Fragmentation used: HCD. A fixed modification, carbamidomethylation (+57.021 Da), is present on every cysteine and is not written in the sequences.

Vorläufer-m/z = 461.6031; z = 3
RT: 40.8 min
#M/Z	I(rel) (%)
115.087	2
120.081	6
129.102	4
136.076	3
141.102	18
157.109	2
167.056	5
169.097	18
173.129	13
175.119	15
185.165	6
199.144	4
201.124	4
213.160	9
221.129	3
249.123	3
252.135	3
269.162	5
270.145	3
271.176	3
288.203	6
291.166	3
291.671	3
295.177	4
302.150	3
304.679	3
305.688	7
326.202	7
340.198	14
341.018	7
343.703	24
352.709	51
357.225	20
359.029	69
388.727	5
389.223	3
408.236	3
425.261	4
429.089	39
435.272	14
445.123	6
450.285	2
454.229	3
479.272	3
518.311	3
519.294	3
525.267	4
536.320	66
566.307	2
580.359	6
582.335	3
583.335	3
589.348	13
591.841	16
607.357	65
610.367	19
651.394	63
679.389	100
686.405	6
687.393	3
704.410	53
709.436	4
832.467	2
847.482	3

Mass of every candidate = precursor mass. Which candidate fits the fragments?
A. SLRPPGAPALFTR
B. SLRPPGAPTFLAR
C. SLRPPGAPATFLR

C, namely SLRPPGAPATFLR. Matches (b and y ions) = 14 for A, 12 for B and 16 for C.

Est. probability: 0.99
Marked peaks: 175.119 y1 +R, 288.203 y2 +L, 435.272 y3 +F, 536.320 y4 +T, 607.357 y5 +A, 704.410 y6 +P, 352.709 y6²⁺, 832.467 y8 +GA, 591.841 y11²⁺ +RPP, 201.124 b2 +SL, 357.225 b3 +R, 304.679 b6²⁺ +PPG, 679.389 b7 +A, 340.198 b7²⁺, 388.727 b8²⁺ +P, 847.482 b9 +A, 157.109 y1-H2O, 271.176 y2-NH3, 518.311 y4-H2O, 519.294 y4-NH3, 589.348 y5-H2O, 295.177 y5-H2O²⁺, 686.405 y6-H2O, 343.703 y6-H2O²⁺, 173.129 a2, 651.394 a7, 141.102 internal-AP-CO, 169.097 internal-AP, 221.129 internal-TF-CO, 249.123 internal-TF, 252.135 internal-PPG, 270.145 internal-PAT, 408.236 internal-RPPG, 120.081 immonium F